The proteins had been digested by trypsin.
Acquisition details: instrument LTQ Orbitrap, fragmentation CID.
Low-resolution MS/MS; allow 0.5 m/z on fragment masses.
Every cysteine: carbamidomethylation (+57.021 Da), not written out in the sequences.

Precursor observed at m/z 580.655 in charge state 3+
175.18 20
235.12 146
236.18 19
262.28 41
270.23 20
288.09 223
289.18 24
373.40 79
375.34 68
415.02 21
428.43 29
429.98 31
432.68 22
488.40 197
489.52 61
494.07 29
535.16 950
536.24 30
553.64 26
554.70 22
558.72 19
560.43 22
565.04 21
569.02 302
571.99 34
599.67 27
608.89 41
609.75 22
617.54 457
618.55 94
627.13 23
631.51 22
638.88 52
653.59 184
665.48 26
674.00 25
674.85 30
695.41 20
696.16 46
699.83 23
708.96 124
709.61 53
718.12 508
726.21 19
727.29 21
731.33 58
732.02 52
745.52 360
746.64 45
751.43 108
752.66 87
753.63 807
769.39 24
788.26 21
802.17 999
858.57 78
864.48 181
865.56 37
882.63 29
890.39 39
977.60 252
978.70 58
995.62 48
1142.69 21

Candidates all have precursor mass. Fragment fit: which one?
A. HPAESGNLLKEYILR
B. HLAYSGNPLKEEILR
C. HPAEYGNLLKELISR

The answer is C, HPAEYGNLLKELISR. Matched b and y ion counts: 9 for A, 7 for B and 20 for C.

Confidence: high
Ions assigned: y1 (175.18), b2 (235.12), y2 (262.28), b3-H2O (288.09), y6(2+) (373.40), y3 (375.34), y4 (488.40), y4 iso1 (489.52), y14(3+) (535.16), y10(2+) (571.99), y5 (617.54), y5 iso1 (618.55), y11(2+) (653.59), y12-H2O(2+) (708.96), y12(2+) (718.12), y6 (745.52), y6 iso1 (746.64), b7-H2O (751.43), y13(2+) (753.63), b7 (769.39), y14(2+) (802.17), y7 (858.57), b8-H2O (864.48), b8-H2O iso1 (865.56), b9-H2O (977.60), b9-H2O iso1 (978.70), b9 (995.62), y10 (1142.69)